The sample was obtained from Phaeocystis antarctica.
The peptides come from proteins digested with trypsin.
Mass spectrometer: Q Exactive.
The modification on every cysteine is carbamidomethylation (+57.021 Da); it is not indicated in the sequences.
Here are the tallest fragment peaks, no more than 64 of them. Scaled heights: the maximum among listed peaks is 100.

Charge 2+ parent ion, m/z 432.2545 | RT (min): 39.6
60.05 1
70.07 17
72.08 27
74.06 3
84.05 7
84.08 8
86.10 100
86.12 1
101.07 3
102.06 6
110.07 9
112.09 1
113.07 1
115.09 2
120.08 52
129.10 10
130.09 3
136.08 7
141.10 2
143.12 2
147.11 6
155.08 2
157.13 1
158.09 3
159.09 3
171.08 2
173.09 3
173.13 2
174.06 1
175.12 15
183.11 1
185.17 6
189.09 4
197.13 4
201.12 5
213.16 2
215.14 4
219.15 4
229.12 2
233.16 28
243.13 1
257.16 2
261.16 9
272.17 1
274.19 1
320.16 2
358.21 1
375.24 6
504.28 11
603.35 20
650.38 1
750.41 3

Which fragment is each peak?
175.12 is y1, 274.19 is y2, 375.24 is y3, 504.28 is y4, 603.35 is y5, 750.41 is y6, 261.16 is b2, 158.09 is y1-NH3, 257.16 is y2-NH3, 358.21 is y3-NH3, 233.16 is a2, 173.13 is int(TV-CO), 183.11 is int(TV-H2O), 201.12 is int(TV), 229.12 is int(VE), 72.08 is immonium V, 74.06 is immonium T, 84.05 is immonium E-H2O, 86.10 is immonium L/I, 102.06 is immonium E, 112.09 is immonium R-NH3, 120.08 is immonium F

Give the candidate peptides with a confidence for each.
LFVETVR
Certainty: firm, 99%